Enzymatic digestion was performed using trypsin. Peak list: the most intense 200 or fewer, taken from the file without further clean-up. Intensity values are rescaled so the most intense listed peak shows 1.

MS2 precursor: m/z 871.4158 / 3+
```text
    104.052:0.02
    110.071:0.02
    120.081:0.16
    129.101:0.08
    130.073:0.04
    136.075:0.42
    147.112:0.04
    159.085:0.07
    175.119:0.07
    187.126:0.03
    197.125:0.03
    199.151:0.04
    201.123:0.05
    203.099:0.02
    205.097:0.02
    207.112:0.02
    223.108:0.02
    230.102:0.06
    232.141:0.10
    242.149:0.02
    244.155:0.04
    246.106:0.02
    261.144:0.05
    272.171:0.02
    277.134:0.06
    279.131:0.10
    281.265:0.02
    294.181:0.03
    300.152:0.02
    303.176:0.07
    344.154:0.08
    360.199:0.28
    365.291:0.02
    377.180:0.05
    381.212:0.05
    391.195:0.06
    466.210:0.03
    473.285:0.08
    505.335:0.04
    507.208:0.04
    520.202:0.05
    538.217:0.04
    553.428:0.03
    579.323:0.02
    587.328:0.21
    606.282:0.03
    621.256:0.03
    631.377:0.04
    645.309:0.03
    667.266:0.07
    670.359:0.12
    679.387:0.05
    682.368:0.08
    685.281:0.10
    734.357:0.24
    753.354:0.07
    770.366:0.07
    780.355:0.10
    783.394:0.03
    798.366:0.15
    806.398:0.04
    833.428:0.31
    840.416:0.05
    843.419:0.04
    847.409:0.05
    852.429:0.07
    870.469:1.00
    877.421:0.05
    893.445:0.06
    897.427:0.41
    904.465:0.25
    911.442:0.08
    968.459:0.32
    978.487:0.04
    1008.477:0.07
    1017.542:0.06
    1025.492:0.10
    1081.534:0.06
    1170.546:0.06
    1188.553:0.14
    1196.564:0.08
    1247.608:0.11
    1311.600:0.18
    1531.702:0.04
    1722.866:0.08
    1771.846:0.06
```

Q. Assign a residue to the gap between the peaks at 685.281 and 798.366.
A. That is a gap of 113.085, so it matches leucine or isoleucine (L/I) (residue mass 113.084).

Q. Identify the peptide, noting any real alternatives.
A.
#1 TGSYEFILNYIDDLAYM[+15.9949]NIGAGR 99%

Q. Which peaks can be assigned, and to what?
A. 104.052 (imm M), 120.081 (imm F), 136.075 (imm Y), 175.119 (y1), 232.141 (y2), 242.149 (int IGA), 246.106 (b3), 300.152 (int DLA), 303.176 (y3), 360.199 (y4), 391.195 (int LNY), 473.285 (y5), 507.208 (int YIDD), 520.202 (b5-H2O), 538.217 (b5), 587.328 (y6), 667.266 (b6-H2O), 670.359 (y7-CH4SO), 685.281 (b6), 734.357 (y7), 770.366 (a7), 780.355 (b7-H2O), 798.366 (b7), 833.428 (y8-CH4SO), 893.445 (b8-H2O), 897.427 (y8), 904.465 (y9-CH4SO), 911.442 (b8), 968.459 (y9), 1008.477 (b9-NH3), 1017.542 (y10-CH4SO), 1025.492 (b9), 1081.534 (y10), 1170.546 (b10-H2O), 1188.553 (b10), 1196.564 (y11), 1247.608 (y22-NH3 2+), 1311.600 (y12), 1531.702 (b13)

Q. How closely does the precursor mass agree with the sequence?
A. Calculated m/z: 871.4161; error: -0.3 ppm.

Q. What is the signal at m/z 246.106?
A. The signal at m/z 246.106 is annotated b3: the first 3 residues (TGS), charge 1+.

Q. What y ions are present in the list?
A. y1, y2, y3, y4, y5, y6, y7, y8, y9, y10, y11 and y12.